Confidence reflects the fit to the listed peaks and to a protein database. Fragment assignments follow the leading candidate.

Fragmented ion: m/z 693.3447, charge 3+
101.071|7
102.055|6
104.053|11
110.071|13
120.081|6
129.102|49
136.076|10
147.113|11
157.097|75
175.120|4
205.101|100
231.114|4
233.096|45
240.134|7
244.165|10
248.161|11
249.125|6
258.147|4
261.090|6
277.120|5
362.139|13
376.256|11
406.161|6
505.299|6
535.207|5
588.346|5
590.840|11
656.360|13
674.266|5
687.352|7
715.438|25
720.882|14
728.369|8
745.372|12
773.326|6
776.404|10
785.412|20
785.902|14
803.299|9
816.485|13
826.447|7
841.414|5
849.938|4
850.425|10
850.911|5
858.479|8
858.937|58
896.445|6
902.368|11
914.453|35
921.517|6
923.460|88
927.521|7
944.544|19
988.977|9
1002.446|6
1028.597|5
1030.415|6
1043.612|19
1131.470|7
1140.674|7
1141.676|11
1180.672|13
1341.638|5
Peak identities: a2 (205.101), y15^2 (923.460), y14^2 (858.937), y1-H2O (129.102), b2 (233.096), y15-H2O^2 (914.453), y6 (715.438), y8 (944.544), y9 (1043.612), y12^2 (720.882), b3 (362.139), immonium H (110.071), y10 (1180.672), y7 (816.485), y11^2 (656.360), y10^2 (590.840), y2 (248.161), immonium M (104.053), y3 (376.256), y1 (147.113), y13-H2O^2 (776.404), y14-NH3^2 (850.425), y16^2 (988.977), y8-NH3 (927.521), internal EK-H2O (240.134), immonium Q (101.071), internal ME (261.090), immonium E (102.055), internal EF-CO (249.125), immonium F (120.081), internal EFE (406.161), y4 (505.299), internal EFEE (535.207), internal EF (277.120), y14-H2O^2 (849.938), internal EK (258.147)
ID: TMEFEEMHVQTPLEKTK
ID confidence: 0.90
Calculated monoisotopic mass: 2076.9860 Da
Precursor error: +12.6 ppm
Protein: Uracil phosphoribosyltransferase (upp, Q6LZE9)
Position in protein: 54-70
Protein's organism: Methanococcus maripaludis
Neutral mass: 2077.012 Da
Residues the ladder does not order: F4-E5, P12-L13

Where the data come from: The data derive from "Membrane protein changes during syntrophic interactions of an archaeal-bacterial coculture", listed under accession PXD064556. Organisms in this study: Nitratidesulfovibrio vulgaris str. Hildenborough and Methanococcus maripaludis S2. Sample conditions: treatment: monoculture; material: whole cells; medium: CCMA medium, anaerobic, 37 °C; time: stationary phase. Proteins were proteolysed with trypsin. Mass spectrometer Orbitrap Exploris 480, fragmentation HCD.